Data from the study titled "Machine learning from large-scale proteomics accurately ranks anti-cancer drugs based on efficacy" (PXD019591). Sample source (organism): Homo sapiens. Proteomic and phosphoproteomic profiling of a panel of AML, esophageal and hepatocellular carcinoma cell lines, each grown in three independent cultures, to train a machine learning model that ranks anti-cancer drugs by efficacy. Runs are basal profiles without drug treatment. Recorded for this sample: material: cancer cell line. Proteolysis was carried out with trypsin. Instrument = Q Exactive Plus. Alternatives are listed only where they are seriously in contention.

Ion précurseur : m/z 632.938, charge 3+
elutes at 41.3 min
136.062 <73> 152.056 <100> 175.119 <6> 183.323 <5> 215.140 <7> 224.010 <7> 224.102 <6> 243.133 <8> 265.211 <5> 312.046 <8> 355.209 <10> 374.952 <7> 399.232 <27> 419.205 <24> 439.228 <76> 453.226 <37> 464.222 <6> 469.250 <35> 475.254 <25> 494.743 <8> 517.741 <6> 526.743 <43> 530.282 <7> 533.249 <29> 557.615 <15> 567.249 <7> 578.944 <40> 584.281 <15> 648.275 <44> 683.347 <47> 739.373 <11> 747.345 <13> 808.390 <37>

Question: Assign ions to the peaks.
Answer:
y1 175.119
a2 215.140
b2 243.133
y3-CH4SO 355.209
b3 399.232
y3 419.205
b9-H3PO4^2 453.226
y4-CH4SO 469.250
b10-H3PO4^2 526.743
y4 533.249
y5-CH4SO 584.281
y5 648.275
y6-CH4SO 683.347
b7 739.373
y6 747.345
b8-H3PO4 808.390

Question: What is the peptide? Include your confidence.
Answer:
  IERPGEGS(ph)PM(ox)VDNPM(ox)R (99%)

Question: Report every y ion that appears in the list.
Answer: y1, y3, y4, y5 and y6.

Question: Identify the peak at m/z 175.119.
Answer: For m/z 175.119, the assignment is y1: the last residue (R), charge 1+.

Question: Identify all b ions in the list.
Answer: b2, b3 and b7.